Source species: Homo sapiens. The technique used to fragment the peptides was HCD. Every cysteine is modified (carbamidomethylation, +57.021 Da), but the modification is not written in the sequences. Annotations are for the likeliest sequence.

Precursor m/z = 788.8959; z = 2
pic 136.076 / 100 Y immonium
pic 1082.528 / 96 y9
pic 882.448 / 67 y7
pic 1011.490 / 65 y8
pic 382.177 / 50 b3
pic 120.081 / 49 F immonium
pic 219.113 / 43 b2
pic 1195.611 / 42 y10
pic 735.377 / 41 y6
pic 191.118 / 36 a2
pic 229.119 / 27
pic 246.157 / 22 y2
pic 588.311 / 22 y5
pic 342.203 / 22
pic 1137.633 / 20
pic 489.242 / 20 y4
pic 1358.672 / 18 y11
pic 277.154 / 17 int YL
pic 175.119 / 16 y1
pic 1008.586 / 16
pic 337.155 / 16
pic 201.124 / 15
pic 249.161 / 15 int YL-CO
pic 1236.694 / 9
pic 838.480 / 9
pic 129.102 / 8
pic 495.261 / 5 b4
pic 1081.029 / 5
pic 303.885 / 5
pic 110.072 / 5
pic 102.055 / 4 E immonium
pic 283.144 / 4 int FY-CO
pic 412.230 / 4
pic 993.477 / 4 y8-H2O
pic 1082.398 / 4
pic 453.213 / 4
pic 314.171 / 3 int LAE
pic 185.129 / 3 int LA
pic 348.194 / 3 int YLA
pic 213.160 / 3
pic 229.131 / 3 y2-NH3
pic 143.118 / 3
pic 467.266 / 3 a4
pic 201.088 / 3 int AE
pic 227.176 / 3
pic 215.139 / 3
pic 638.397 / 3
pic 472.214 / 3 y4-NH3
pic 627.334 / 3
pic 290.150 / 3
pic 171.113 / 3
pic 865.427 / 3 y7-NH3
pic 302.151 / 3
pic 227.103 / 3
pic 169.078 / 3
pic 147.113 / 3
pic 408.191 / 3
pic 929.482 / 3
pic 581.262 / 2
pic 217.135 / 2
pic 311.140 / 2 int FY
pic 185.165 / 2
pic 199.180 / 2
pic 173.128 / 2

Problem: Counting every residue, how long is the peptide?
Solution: The peptide has 13 residues.

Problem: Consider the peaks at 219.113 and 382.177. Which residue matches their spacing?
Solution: With a residue mass of 163.063, tyrosine (Y) matches the gap of 163.064.

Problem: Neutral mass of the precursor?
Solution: The expression (m/z − 1.00728) × 2 evaluates to 1575.777 Da.

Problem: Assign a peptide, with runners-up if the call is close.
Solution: AFYLAEFFVNEAR
Confidence: very strong

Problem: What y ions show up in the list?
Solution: y1, y2, y4, y5, y6, y7, y8, y9, y10 and y11.

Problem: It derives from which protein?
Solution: Gamma-glutamyl hydrolase (GGH, Q92820), residues 268 to 280.